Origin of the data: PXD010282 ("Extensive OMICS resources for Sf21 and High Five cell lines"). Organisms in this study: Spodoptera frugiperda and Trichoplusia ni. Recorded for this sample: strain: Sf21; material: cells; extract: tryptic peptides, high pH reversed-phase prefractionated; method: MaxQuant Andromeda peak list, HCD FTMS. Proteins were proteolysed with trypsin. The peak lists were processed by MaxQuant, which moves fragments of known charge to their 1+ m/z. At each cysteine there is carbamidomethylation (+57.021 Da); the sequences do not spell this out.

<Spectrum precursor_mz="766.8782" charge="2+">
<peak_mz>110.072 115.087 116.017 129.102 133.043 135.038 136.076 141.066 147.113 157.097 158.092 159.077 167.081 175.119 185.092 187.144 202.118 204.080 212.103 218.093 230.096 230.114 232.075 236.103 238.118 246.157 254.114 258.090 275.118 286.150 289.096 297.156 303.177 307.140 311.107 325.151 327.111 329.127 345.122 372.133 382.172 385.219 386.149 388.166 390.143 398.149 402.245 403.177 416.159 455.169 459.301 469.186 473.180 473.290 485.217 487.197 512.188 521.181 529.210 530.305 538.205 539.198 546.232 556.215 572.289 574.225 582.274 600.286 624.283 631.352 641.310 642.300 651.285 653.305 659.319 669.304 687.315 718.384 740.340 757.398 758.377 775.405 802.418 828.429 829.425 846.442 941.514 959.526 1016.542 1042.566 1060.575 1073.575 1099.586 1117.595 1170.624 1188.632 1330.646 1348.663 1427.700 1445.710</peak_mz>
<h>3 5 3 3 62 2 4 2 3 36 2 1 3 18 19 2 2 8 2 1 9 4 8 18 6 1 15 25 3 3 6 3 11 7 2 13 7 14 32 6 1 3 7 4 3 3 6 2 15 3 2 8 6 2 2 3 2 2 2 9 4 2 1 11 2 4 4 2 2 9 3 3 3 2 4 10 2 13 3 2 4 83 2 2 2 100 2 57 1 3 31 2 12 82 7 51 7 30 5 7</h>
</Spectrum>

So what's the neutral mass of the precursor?
That works out to 1531.742 Da: (m/z − 1.00728) × 2.

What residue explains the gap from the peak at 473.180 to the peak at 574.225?
With a residue mass of 101.048, threonine (T) matches the gap of 101.045.

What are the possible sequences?
SPCAGTLAGSTGAVGAR - 99%

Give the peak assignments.
- y1, 175.119
- y2, 246.157
- y3, 303.177
- y4, 402.245
- y6, 530.305
- y7, 631.352
- y8, 718.384
- y9, 775.405
- y10, 846.442
- y11, 959.526
- y12, 1060.575
- y13, 1117.595
- y14, 1188.632
- y15, 1348.663
- y16, 1445.710
- b2, 185.092
- b3, 345.122
- b4, 416.159
- b5, 473.180
- b6, 574.225
- b7, 687.315
- y1-NH3, 158.092
- y3-NH3, 286.150
- y4-NH3, 385.219
- y9-H2O, 757.398
- y10-H2O, 828.429
- y11-H2O, 941.514
- y12-H2O, 1042.566
- y13-H2O, 1099.586
- y14-H2O, 1170.624
- y15-H2O, 1330.646
- y16-H2O, 1427.700
- b2-H2O, 167.081
- b3-H2O, 327.111
- b4-H2O, 398.149
- b5-H2O, 455.169
- b6-H2O, 556.215
- b7-H2O, 669.304
- b8-H2O, 740.340
- a2, 157.097
- a4, 388.166
- a6, 546.232
- a7, 659.319
- int(GT-H2O), 141.066
- int(GT), 159.077
- int(CA-CO), 204.080
- int(AGT-H2O), 212.103
- int(PC-CO), 230.096
- int(AGT), 230.114
- int(CA), 232.075
- int(PC), 258.090
- int(CAG), 289.096
- int(PCA), 329.127
- int(PCAG), 386.149
- int(CAGT), 390.143
- int(PCAGT), 487.197
- Imm-C(cam), 133.043

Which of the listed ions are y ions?
y1, y2, y3, y4, y6, y7, y8, y9, y10, y11, y12, y13, y14, y15 and y16.

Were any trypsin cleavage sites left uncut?
No.

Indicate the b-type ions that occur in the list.
b2, b3, b4, b5, b6 and b7.

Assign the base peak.
It is y10 at m/z 846.442: the last 10 residues (AGSTGAVGAR), charge 1+.